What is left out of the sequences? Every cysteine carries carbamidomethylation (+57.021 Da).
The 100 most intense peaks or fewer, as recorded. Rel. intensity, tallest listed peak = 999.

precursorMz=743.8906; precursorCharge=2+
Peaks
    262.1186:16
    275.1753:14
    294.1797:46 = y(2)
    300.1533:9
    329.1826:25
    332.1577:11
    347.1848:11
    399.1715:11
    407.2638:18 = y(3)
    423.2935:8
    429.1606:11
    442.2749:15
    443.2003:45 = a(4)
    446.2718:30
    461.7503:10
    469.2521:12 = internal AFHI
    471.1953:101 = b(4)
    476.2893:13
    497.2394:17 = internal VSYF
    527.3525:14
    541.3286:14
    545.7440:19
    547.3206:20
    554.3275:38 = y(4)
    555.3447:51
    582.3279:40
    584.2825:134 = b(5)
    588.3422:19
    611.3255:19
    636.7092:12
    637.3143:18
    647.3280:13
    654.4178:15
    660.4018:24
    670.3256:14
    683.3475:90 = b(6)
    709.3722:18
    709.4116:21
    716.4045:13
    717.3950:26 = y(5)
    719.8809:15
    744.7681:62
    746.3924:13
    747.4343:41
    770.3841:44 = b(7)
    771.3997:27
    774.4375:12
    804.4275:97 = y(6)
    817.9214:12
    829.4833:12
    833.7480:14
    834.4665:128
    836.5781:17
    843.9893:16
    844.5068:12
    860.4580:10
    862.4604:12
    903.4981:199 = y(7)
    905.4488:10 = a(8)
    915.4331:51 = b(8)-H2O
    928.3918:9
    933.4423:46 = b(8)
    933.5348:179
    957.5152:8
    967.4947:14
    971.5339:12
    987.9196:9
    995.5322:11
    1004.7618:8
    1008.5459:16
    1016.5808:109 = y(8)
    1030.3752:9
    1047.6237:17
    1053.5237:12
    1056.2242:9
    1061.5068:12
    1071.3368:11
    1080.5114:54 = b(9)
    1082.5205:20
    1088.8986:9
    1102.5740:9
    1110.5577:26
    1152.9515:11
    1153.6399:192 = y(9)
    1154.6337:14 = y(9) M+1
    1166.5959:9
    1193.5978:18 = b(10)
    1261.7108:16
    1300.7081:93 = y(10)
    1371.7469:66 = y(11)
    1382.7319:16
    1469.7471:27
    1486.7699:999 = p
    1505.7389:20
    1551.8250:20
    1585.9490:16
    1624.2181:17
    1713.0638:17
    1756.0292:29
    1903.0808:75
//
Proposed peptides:
#1 DAFHIVSYFLFK - 99%
Error: +0.7 ppm | Matched intensity: 61% | Backbone bonds with an ion: 10 of 11 | From protein: HAUS augmin-like complex, subunit 6 (Haus6, Q6NV99) | Species: Mus musculus

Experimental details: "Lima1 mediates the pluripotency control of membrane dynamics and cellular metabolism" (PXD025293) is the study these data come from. The origin of the sample is Mus musculus. Conditions of this sample: treatment: proximity-dependent biotinylation of Lima1 interactors; extract: anti-biotin antibody enrichment of biotinylated peptides. For digestion, trypsin was used. Measurements were performed with timsTOF Pro as the instrument. Fragment m/z values are singly charged equivalents where a charge could be assigned, and as recorded otherwise.